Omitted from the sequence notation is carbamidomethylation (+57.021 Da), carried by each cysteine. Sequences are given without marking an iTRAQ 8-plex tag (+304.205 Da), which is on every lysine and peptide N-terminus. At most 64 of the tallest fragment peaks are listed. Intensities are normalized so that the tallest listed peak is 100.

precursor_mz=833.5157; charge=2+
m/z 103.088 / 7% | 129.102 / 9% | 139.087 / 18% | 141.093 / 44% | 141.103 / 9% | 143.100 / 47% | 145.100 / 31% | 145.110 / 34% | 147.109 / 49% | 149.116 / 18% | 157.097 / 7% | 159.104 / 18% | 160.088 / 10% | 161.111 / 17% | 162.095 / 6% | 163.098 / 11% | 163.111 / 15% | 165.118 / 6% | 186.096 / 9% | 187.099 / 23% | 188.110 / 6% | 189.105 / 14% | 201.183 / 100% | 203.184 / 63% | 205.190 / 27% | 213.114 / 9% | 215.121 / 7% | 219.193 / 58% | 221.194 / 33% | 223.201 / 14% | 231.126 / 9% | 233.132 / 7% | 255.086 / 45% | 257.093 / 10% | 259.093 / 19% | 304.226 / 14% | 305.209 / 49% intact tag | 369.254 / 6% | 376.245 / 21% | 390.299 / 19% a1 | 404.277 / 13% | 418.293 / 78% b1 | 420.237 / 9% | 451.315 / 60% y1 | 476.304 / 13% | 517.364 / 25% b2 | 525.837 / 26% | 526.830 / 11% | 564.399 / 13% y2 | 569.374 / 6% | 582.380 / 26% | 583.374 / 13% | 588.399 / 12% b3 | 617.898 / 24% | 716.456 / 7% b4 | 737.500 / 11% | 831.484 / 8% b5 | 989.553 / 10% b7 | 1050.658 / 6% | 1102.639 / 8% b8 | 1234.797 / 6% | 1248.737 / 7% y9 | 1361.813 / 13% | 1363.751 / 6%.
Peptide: IVAQDSALIK (99%)
Mods: only the fixed ones | Calculated mass: 1665.0286 Da | Precursor mass error: -7.1 ppm | Explained intensity: 22% | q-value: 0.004 | Source protein: Protein kinase domain-containing protein (MAE_19250, B0JXC0) | Residues: 149-158 | Residues the ladder does not order: S6-A7

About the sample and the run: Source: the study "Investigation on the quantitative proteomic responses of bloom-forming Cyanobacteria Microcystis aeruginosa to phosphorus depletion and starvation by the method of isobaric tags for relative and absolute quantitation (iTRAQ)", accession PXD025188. The sample under study is from Microcystis aeruginosa. Recorded for this sample: strain: FACHB-905; material: cells; medium: BG-11 with varied phosphorus; time: 7 days; mixed conditions: phosphorus 5.4 mg/L (2 replicates), 0.054 mg/L (3 replicates), 0 mg/L (3 replicates); fraction: SCX fraction 6. Digestion enzyme: trypsin. Instrument used: Q Exactive HF. Fragmentation used: HCD.